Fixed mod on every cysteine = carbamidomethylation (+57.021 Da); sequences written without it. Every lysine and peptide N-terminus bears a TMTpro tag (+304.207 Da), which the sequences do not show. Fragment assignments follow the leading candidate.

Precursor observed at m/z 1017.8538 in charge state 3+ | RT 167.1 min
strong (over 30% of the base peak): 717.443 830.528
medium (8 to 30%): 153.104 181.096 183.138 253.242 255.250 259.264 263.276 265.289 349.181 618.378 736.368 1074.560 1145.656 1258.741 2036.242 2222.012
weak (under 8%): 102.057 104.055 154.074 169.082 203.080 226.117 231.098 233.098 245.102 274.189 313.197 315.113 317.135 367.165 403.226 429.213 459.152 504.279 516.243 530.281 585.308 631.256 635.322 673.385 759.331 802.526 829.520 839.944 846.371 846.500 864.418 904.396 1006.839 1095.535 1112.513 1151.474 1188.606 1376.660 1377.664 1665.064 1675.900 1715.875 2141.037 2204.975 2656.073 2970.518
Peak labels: 274.189 = y2 | 403.226 = y3 | 504.279 = y4 | 635.322 = y5 | 736.368 = y6 | 864.418 = y7 | 1074.560 = y9 | 1188.606 = y10 | 1376.660 = y12 | 2222.012 = y20 | 618.378 = b3 | 717.443 = b4 | 830.528 = b5 | 1145.656 = b8 | 1258.741 = b9 | 1675.900 = b13 | 2204.975 = y20-NH3 | 1715.875 = b14-NH3 | 231.098 = internal TE | 429.213 = internal IPM(+15.99)A | 104.055 = imm. M | 1377.664 = y12 13C
Candidate: ALEVIPM(+15.99)ALSENSGMNPIQTMTEVR - 0.80 / ALEVIP(+15.99)MALSENSGMNPIQTMTEVR - 0.20
The doubt is over which residue is modified.
Protein: T-complex protein 1 subunit epsilon (Cct5, G3H7K5); Organism: Cricetulus griseus; Observed mass: 3050.540 Da

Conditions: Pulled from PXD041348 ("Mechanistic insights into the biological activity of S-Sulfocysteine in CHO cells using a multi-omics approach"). Sample source (organism): Cricetulus griseus. Recorded for this sample: run type: fraction series; strain: CHO-K1 GS; material: cells; extract: tryptic peptides, high pH reversed-phase fraction; fraction: fraction 3. Enzymatic digestion was performed using trypsin. The instrument used was timsTOF Pro.